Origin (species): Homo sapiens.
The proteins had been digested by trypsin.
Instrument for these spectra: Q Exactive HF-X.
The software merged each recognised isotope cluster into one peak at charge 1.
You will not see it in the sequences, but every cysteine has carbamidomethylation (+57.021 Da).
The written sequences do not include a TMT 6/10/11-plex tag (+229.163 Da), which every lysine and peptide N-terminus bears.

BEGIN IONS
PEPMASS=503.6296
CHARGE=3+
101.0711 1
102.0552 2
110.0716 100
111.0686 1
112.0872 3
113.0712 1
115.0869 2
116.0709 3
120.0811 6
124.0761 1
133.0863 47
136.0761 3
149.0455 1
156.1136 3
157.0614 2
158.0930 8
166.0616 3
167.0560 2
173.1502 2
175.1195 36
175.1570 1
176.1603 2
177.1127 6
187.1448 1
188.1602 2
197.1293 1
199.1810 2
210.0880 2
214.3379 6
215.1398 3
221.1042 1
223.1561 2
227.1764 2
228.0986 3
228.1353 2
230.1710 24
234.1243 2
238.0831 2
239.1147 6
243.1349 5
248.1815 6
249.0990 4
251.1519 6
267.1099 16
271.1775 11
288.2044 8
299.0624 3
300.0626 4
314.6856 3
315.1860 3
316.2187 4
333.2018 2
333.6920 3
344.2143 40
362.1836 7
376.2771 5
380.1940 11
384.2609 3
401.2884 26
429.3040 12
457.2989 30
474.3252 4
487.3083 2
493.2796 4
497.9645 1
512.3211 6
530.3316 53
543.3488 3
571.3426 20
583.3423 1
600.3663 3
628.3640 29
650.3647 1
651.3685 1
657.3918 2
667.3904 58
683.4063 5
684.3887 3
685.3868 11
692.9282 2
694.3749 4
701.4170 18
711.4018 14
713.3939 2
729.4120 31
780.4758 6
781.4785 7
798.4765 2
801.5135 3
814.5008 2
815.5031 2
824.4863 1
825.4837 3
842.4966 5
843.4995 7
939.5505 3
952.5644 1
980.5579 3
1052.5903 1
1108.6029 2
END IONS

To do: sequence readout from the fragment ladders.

The precursor's neutral mass is 1507.867 Da, given m/z 503.6296 and charge 3+.

y ions, from the C-terminus, starting at water plus a proton (19.018):
y1 175.1195: +156.1017 = R
y2 288.2044: +113.0849 = L/I
y3 401.2884: +113.0840 = L/I
y4 530.3316: +129.0432 = E
y5 667.3904: +137.0588 = H
y6 780.4758: +113.0854 = L/I
y? 1052.5903: +272.1145 = a gap, not read here
MH+ minus the last y ion: 456.28 = a mass that would fit A + R, or L/I + N, or Q + V, after taking off the terminal +229.16

The b series is read from the N-terminus and starts from a proton (1.007):
b1 344.2143: +343.2070 = N with the terminal +229.16
b2 457.2989: +113.0846 = L/I
b3 571.3426: +114.0437 = N
b4 628.3640: +57.0214 = G
b5 729.4120: +101.0480 = T
b6 842.4966: +113.0846 = L/I
b8 1108.6029: +266.1063 = a mass that would fit E + H
Whole peptide (MH+, less water) minus the last b ion: 382.26 = a gap, not read here

Assigned peptide NLNGTLHELLR, theoretical mass 1507.867 Da. The masses do not tell L from I, so that choice is not read from the ladders.

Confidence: confident, 99%
Labelled peaks: 110.0716 = imm. H, 667.3904 = y(5), 530.3316 = y(4), 344.2143 = b(1), 175.1195 = y(1), 729.4120 = b(5), 457.2989 = b(2), 628.3640 = b(4), 401.2884 = y(3), 230.1710 = whole tag, 571.3426 = b(3), 701.4170 = a(5), 267.1099 = int HE, 711.4018 = b(5)-H2O, 429.3040 = a(2), 380.1940 = int LHE, 271.1775 = y(2)-NH3, 158.0930 = y(1)-NH3, 288.2044 = y(2), 362.1836 = int LHE-H2O, 251.1519 = int LH, 239.1147 = int HE-CO, 512.3211 = y(4)-H2O, 780.4758 = y(6), 842.4966 = b(6), 243.1349 = int EL, 493.2796 = int LHEL, 316.2187 = a(1), 249.0990 = int HE-H2O, 112.0872 = imm. R-NH3, 543.3488 = a(3), 215.1398 = int TL, 384.2609 = y(3)-NH3, 600.3663 = a(4), 199.1810 = int LL-CO, 223.1561 = int LH-CO, 1108.6029 = b(8), 814.5008 = a(6), 102.0552 = imm. E, 228.1353 = int LN, 227.1764 = int LL, 187.1448 = int TL-CO, 1052.5903 = y(9), 583.3423 = y(10)(2+), 197.1293 = int TL-H2O, 650.3647 = y(5)-NH3, 824.4863 = b(6)-H2O